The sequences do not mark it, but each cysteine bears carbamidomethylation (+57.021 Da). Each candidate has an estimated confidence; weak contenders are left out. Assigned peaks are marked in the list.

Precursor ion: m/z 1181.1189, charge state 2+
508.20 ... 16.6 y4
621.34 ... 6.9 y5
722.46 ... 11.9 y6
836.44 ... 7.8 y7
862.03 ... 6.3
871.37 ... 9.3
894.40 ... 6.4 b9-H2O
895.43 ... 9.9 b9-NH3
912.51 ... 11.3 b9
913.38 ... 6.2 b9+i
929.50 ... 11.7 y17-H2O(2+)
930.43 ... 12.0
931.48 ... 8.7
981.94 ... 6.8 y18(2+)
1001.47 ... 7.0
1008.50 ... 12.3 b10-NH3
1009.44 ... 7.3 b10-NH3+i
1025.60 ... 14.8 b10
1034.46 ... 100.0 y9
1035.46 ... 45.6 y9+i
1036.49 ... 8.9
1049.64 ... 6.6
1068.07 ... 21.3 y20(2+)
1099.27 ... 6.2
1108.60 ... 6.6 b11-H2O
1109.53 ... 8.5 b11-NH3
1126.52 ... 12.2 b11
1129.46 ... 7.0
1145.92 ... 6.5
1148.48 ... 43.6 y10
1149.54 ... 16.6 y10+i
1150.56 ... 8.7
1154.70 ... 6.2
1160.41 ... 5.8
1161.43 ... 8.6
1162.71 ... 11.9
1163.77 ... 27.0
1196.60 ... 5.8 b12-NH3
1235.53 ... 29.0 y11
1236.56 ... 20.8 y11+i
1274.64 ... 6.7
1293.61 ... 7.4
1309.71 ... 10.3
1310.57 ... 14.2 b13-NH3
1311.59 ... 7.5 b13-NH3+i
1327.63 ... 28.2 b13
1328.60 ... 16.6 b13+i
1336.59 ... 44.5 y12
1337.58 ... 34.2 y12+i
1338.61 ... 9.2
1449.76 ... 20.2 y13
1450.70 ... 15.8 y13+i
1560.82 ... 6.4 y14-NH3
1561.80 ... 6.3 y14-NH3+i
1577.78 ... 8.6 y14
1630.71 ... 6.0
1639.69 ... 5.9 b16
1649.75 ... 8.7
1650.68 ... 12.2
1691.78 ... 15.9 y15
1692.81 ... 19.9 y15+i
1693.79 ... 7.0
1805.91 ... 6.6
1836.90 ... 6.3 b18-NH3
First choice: LIGDSALNQLTSNPTNTIFDVK
Assignment confidence: 0.99
Chemical formula: C103H169N27O36
Calculated monoisotopic mass: 2360.2224 Da
Precursor error: +0.4 ppm
Backbone bonds with an ion: 13 of 21
Observed mass: 2360.223 Da
Order not shown by the fragments: G3-D4, S5-L7, P14-T15, F19-K22

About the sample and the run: Sample source (organism): Magallana gigas. enzyme=trypsin. Fragment masses are of low resolution, good to about 0.5 m/z.